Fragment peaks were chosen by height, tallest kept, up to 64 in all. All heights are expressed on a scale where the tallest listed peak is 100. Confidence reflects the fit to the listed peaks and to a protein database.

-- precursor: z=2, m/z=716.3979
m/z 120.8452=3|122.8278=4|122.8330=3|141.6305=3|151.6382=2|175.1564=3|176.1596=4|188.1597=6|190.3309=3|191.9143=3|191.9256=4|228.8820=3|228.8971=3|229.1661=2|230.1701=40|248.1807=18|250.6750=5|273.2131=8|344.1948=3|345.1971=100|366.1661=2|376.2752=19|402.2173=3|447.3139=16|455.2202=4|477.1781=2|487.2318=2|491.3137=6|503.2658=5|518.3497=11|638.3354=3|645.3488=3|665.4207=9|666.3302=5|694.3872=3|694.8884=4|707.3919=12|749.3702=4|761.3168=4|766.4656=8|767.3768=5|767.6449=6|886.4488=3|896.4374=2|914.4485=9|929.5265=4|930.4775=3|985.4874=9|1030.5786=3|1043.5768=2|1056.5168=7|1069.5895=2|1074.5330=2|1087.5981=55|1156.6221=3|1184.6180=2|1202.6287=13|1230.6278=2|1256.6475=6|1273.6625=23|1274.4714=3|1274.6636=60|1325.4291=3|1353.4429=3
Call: (tmt)-N(deam)GTYTFAAK(tmt)
Match confidence: very strong, 99%
PTMs: a TMT 6/10/11-plex tag on the N-terminus, deamidation on N1 and a TMT 6/10/11-plex tag on K9 | Monoisotopic mass: 1430.7811 Da | Bond coverage: 8 of 8 | Protein: DUF956 domain-containing protein (BWR10_13885, A0A171J5C8) | Protein positions: 77-85 | Protein's organism: Lacticaseibacillus rhamnosus | Residues the ladder does not order: none
Labelled peaks:
m/z 120.8452=3 (none)|122.8278=4 (none)|122.8330=3 (none)|141.6305=3 (none)|151.6382=2 (none)|175.1564=3 (none)|176.1596=4 (none)|188.1597=6 (none)|190.3309=3 (none)|191.9143=3 (none)|191.9256=4 (none)|228.8820=3 (none)|228.8971=3 (none)|229.1661=2 (none)|230.1701=40 (whole tag)|248.1807=18 (none)|250.6750=5 (none)|273.2131=8 (none)|344.1948=3 (none)|345.1971=100 (b1)|366.1661=2 (int. TYT)|376.2752=19 (y1)|402.2173=3 (b2)|447.3139=16 (y2)|455.2202=4 (none)|477.1781=2 (none)|487.2318=2 (none)|491.3137=6 (none)|503.2658=5 (b3)|518.3497=11 (y3)|638.3354=3 (a4)|645.3488=3 (none)|665.4207=9 (y4)|666.3302=5 (b4)|694.3872=3 (none)|694.8884=4 (none)|707.3919=12 (precursor-H2O++)|749.3702=4 (b5-H2O)|761.3168=4 (none)|766.4656=8 (y5)|767.3768=5 (b5)|767.6449=6 (none)|886.4488=3 (a6)|896.4374=2 (b6-H2O)|914.4485=9 (b6)|929.5265=4 (y6)|930.4775=3 (none)|985.4874=9 (b7)|1030.5786=3 (y7)|1043.5768=2 (none)|1056.5168=7 (b8)|1069.5895=2 (y8-H2O)|1074.5330=2 (none)|1087.5981=55 (y8)|1156.6221=3 (none)|1184.6180=2 (none)|1202.6287=13 (none)|1230.6278=2 (none)|1256.6475=6 (none)|1273.6625=23 (none)|1274.4714=3 (none)|1274.6636=60 (none)|1325.4291=3 (none)|1353.4429=3 (none)

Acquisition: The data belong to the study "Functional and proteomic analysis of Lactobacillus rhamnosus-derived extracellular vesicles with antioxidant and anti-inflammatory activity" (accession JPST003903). The biological material was derived from Lacticaseibacillus rhamnosus. Proteolysis was carried out with trypsin. Fragmentation was done with HCD.